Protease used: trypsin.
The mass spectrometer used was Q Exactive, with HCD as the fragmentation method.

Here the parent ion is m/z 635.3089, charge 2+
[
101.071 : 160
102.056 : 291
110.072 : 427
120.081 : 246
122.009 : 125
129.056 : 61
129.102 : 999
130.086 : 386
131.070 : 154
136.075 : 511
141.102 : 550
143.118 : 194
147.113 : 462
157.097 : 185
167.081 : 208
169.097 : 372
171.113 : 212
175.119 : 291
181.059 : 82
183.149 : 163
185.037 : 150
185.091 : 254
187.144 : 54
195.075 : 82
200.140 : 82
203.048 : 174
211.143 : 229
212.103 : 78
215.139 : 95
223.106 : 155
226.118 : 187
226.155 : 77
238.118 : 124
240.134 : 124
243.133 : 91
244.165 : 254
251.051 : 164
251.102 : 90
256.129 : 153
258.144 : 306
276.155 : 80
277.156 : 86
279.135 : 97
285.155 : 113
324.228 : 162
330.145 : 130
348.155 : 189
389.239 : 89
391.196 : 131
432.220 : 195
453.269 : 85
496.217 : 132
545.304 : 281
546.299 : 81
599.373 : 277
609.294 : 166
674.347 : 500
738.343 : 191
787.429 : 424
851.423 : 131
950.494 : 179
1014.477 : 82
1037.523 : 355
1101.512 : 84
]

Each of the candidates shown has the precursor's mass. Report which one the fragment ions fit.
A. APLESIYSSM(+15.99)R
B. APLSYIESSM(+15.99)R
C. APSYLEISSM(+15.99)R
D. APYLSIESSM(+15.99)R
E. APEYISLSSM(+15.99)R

C fits best. Match counts for b and y ions: 5 for A, 5 for B, 9 for C, 5 for D and 5 for E.

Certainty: 0.99
Annotated peaks: 102.056 immonium E, 136.075 immonium Y, 141.102 a2, 169.097 b2, 175.119 y1, 238.118 b3-H2O, 256.129 b3, 330.145 internal-PSY-H2O, 348.155 internal-PSY, 432.220 y4-CH4SO, 496.217 y4, 545.304 y5-CH4SO, 609.294 y5, 674.347 y6-CH4SO, 738.343 y6, 787.429 y7-CH4SO, 851.423 y7, 950.494 y8-CH4SO, 1014.477 y8, 1037.523 y9-CH4SO, 1101.512 y9